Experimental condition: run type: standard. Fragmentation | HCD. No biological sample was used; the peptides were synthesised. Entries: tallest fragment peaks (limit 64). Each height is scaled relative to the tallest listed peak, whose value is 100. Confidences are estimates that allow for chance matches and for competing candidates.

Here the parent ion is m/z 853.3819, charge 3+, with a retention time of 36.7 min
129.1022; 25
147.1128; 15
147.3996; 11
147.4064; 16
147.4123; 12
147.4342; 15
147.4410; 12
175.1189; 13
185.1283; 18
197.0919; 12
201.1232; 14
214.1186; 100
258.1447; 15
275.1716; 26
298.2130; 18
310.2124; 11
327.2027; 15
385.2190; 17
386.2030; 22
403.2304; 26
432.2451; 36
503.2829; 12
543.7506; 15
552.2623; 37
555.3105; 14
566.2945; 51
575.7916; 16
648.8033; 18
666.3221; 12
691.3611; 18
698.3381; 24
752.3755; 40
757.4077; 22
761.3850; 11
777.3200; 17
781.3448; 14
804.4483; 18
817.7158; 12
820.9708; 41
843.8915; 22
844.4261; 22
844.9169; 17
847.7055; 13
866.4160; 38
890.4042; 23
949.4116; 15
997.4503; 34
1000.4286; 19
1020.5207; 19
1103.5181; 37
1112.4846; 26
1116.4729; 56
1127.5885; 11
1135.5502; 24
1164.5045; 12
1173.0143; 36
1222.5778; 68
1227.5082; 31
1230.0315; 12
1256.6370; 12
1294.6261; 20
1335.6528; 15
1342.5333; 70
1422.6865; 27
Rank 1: VNISC(+57.02)KASQDIDDDMNWYQQK (prob. 0.99)
PTMs: carbamidomethylation on C5
Elemental formula: C107H164N30O39S2
Precursor mass error: +1.0 ppm
Explained intensity: 55%
Bond coverage: 14 of 20
Precursor neutral mass: 2557.124 Da
Fragment assignments:
129.1022: y1-H2O
147.1128: y1
197.0919: b2-NH3
201.1232: int. IS
214.1186: b2
258.1447: y2-NH3
275.1716: y2
327.2027: b3
385.2190: y3-H2O
386.2030: y3-NH3
403.2304: y3
543.7506: b10-NH3^2
552.2623: b10^2
566.2945: y4
666.3221: b12^2
752.3755: y5
777.3200: y12-NH3^2
781.3448: b14^2
847.7055: p-NH3^3
866.4160: y6
997.4503: y7
1103.5181: b10
1112.4846: y8
1116.4729: y18^2
1164.5045: y19-NH3^2
1173.0143: y19^2
1227.5082: y9
1230.0315: y20^2
1342.5333: y10